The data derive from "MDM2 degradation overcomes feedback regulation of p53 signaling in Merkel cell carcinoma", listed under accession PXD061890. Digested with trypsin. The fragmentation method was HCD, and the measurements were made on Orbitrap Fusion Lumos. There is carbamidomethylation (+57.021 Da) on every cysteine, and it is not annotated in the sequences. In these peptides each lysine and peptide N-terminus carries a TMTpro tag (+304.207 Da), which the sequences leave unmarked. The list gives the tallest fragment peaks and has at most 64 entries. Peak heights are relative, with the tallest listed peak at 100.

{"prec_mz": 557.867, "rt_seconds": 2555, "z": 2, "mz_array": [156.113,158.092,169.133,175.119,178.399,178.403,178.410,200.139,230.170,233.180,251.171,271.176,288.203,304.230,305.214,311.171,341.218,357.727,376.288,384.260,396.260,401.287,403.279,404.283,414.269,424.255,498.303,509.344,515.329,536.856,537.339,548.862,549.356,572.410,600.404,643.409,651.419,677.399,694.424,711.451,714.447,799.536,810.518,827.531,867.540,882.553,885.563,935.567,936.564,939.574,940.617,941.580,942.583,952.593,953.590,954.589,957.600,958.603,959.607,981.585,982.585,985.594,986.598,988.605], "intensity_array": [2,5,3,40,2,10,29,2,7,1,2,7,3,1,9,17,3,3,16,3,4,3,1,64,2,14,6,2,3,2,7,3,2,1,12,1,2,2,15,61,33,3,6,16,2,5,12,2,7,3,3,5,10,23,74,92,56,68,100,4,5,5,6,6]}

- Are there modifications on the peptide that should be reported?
  Modifications to report: none.

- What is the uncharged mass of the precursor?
  Neutral mass: 1113.719 Da; formula: (m/z − 1.00728) × 2.

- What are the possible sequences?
  VPVNLLR (confident, 99%)

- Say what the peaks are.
  175.12 y1
288.20 y2
401.29 y3
515.33 y4
711.45 y6
404.28 b1
600.40 b3
714.45 b4
827.53 b5
940.62 b6
158.09 y1-NH3
271.18 y2-NH3
384.26 y3-NH3
498.30 y4-NH3
694.42 y6-NH3
376.29 a1
572.41 a3
799.54 a5
548.86 prec-H2O++
549.36 prec-NH3++
311.17 int. PVN
341.22 int. NLL
424.26 int. PVNL
537.34 int. PVNLL
305.21 tag ion

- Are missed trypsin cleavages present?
  No, none.

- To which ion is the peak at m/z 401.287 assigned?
  m/z 401.287 is identified as y3, representing the last 3 residues (LLR), charge 1+.

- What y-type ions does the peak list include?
  y1, y2, y3, y4 and y6.